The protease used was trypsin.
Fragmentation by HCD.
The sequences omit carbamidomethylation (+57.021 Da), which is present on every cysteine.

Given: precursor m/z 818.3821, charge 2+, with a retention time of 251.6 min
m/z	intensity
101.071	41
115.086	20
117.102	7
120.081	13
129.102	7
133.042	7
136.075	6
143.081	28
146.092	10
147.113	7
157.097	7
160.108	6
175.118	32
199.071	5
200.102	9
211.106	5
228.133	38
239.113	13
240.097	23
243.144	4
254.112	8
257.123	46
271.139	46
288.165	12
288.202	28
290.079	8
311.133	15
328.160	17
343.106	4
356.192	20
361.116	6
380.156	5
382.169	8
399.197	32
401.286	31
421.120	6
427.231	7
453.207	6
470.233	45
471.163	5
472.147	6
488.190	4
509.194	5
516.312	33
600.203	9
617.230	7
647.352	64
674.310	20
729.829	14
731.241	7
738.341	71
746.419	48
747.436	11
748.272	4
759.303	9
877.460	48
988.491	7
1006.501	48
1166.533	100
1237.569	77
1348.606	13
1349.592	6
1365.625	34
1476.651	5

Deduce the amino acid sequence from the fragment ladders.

The precursor at m/z 818.3821 with charge 2+ has a neutral mass of 1634.750 Da.

y series read C-terminus first; origin at water plus a proton (19.018):
y1 175.118: +156.100 = R
y2 288.202: +113.084 = L/I
y3 401.286: +113.084 = L/I
y4 516.312: +115.026 = D
y5 647.352: +131.040 = M
y6 746.419: +99.067 = V
y7 877.460: +131.041 = M
y8 1006.501: +129.041 = E
y9 1166.533: +160.032 = C(+57.02)
y10 1237.569: +71.036 = A
y11 1365.625: +128.056 = Q
End of the y ladder to MH+: 270.13 = possibly N + R

Reading the b ions from the N-terminus, with a proton (1.007) as the start:
b 143.081: +142.074 = possibly A + A
b 271.139: +128.058 = Q
b 399.197: +128.058 = Q
b 470.233: +71.036 = A
b 759.303: +289.070 = possibly C(+57.02) + E

Result: <142.074>QQACEMVMDLLR, incomplete where a mass is shown. L = Leu or Ile.

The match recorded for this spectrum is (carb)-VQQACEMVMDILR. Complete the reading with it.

142.074 Da is (carb)-V, whose residues add up to 142.074.
Calculated mass 1634.758 Da; observed 1634.750 Da.

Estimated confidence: very strong, 99%
Fragment assignments: 101.07 (imm(Q)); 115.09 (a1); 133.04 (imm(C(cam))); 143.08 (b1); 175.12 (y1); 200.10 (internal QA); 243.14 (a2); 254.11 (b2-NH3); 257.12 (internal QQ); 271.14 (b2); 288.20 (y2); 290.08 (internal CE); 328.16 (internal QQA); 343.11 (internal ACE-H2O); 361.12 (internal ACE); 382.17 (b3-NH3); 399.20 (b3); 401.29 (y3); 421.12 (internal CEM); 453.21 (b4-NH3); 470.23 (b4); 488.19 (internal QQAC); 516.31 (y4); 647.35 (y5); 674.31 (y11-H2O^2); 738.34 (y12-H2O^2); 746.42 (y6); 759.30 (b6); 877.46 (y7); 988.49 (y8-H2O); 1006.50 (y8); 1166.53 (y9); 1237.57 (y10); 1348.61 (y11-NH3); 1365.63 (y11); 1476.65 (y12-NH3)